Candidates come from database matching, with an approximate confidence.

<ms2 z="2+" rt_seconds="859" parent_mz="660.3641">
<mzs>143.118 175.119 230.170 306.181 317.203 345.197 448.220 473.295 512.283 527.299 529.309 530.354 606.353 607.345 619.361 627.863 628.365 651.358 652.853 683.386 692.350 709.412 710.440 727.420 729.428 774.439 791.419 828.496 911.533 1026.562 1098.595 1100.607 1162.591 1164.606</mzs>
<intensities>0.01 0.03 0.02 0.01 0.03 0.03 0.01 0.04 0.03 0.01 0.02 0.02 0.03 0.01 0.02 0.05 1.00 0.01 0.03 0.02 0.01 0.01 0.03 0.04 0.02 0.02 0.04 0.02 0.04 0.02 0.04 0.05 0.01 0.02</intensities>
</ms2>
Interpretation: [TMT6plex]-DM[Oxidation]VTVPGTVR
Certainty: strong, 90%
Modified residues: a TMT 6/10/11-plex tag on the N-terminus and oxidation on M2
Calculated mass: 1318.7118 Da
Bonds covered: 6 of 9
Fragment matches: 628.365 [p-CH4SO++] | 727.420 [b5-CH4SO] | 911.533 [y9-CH4SO] | 791.419 [b5] | 175.119 [y1] | 317.203 [a1] | 345.197 [b1] | 512.283 [y5-NH3] | 529.309 [y5] | 230.170 [cleaved tag] | 729.428 [y7] | 828.496 [y8] | 651.358 [p-H2O++] | 692.350 [b4] | 306.181 [y6-NH3++]

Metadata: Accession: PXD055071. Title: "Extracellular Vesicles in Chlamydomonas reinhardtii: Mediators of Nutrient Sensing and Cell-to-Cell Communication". The biological material was derived from Chlamydomonas reinhardtii. The proteins were cleaved with trypsin. Fragmentation: HCD; instrument: Orbitrap Fusion.